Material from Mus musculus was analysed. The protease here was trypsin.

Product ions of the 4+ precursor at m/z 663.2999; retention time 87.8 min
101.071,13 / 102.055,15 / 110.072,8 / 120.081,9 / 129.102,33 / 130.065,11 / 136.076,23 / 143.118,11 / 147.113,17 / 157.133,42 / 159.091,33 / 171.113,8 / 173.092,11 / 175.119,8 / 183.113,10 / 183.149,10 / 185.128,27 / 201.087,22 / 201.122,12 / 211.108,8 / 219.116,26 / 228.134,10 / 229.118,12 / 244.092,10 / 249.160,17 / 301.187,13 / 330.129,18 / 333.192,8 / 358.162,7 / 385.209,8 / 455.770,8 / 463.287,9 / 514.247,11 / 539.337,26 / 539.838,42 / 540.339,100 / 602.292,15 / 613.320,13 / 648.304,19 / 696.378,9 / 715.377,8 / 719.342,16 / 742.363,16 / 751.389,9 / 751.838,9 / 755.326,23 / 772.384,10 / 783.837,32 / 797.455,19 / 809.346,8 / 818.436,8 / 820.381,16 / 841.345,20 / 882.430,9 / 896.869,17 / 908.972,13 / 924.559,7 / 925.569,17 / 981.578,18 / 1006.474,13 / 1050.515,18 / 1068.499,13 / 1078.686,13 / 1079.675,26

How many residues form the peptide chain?
Residues: 24.

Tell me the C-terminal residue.
Lysine (K).

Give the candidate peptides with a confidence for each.
ALAEEVEVQDGPNDDGEMFM(ox)RPGK, 0.95; alternatively ALAEEVEVQDGPNDDGEM(ox)FMRPGK, 0.05
The fragments leave the site open.

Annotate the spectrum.
Q immonium = 101.071; E immonium = 102.055; F immonium = 120.081; y1-H2O+ = 129.102; y1+ = 147.113; a2+ = 157.133; b2+ = 185.128; y3+ = 301.187; int. AEE = 330.129; int. EEV = 358.162; b4+ = 385.209; b5+ = 514.247; b6+ = 613.320; b7+ = 742.363; y6+ = 751.389; y14-CH4SO++ = 751.838; y13++ = 755.326; y14++ = 783.837; y15-CH4SO++ = 809.346; y7-CH4SO+ = 818.436; y15++ = 841.345; y7+ = 882.430; y16-NH3++ = 896.869; y9+ = 1068.499